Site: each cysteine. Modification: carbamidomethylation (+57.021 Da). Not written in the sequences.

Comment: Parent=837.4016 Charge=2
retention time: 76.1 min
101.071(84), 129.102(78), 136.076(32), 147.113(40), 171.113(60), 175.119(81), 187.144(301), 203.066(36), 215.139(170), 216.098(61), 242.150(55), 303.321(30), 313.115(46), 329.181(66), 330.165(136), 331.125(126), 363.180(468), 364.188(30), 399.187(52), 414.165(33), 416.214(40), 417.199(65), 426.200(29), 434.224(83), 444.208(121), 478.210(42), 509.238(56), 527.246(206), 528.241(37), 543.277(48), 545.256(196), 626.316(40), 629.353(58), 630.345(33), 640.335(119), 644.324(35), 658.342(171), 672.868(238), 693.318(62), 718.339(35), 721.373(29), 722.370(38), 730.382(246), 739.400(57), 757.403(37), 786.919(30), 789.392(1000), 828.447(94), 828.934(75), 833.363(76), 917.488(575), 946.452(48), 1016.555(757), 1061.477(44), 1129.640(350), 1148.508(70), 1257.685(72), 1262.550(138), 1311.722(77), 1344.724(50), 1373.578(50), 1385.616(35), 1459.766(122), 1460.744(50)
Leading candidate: VALQNSDIDEDDALR
ID confidence: probable, 90%
Modified residues: none; Chemical formula: C68H112N20O29; Calculated monoisotopic mass: 1672.7904 Da; Mass error: -1.1 ppm; Matched intensity: 9%; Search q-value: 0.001; Stretches of unproven order: V1-A2, L3-Q4, E10-L14
Matched peaks: immonium Q at 101.071, b2 at 171.113, y1 at 175.119, y6 at 718.339, y7 at 833.363, y8 at 946.452, y9 at 1061.477, y10 at 1148.508, y11 at 1262.550, y12-17 at 1373.578

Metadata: Protease for the digest: trypsin. Fragmentation | HCD.